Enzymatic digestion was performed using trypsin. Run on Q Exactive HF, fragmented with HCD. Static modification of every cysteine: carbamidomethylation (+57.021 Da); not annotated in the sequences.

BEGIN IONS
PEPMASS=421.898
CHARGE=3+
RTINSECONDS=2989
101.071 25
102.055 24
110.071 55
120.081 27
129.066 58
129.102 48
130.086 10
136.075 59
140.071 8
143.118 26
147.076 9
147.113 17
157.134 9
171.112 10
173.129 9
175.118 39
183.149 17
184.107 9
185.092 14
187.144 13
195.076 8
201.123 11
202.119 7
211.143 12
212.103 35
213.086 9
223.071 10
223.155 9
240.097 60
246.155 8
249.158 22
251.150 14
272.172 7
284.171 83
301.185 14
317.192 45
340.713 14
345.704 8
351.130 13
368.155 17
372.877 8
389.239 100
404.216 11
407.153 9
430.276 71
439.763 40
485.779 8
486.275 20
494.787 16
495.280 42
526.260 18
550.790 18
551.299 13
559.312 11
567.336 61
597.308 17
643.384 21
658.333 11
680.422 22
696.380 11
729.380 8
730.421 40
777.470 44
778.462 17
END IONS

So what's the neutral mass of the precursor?
The neutral mass is 1262.672 Da, from (m/z − 1.00728) × 3.

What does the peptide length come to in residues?
A total of 11 residues.

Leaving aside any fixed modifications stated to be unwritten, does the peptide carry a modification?
None.

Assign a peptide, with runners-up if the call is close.
EQQTPLHIAAR - 0.99

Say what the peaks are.
101.071 = Imm-Q; 102.055 = a1; 110.071 = Imm-H; 175.118 = y1; 183.149 = internal PL-CO; 211.143 = internal PL; 223.155 = internal LH-CO; 240.097 = b2-H2O; 246.155 = y2; 251.150 = internal LH; 284.171 = y5++; 317.192 = y3; 340.713 = y6++; 368.155 = b3-H2O; 389.239 = y7++; 430.276 = y4; 439.763 = y8++; 494.787 = y9-H2O++; 495.280 = y9-NH3++; 559.312 = y10-NH3++; 567.336 = y5; 680.422 = y6; 777.470 = y7

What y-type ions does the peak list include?
y1, y2, y3, y4, y5, y6, y7 and y8.

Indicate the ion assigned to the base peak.
Ion y7++ is the peak at m/z 389.239: the last 7 residues (PLHIAAR), charge 2+.

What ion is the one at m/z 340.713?
m/z 340.713 = y6++; the last 6 residues (LHIAAR), charge 2+.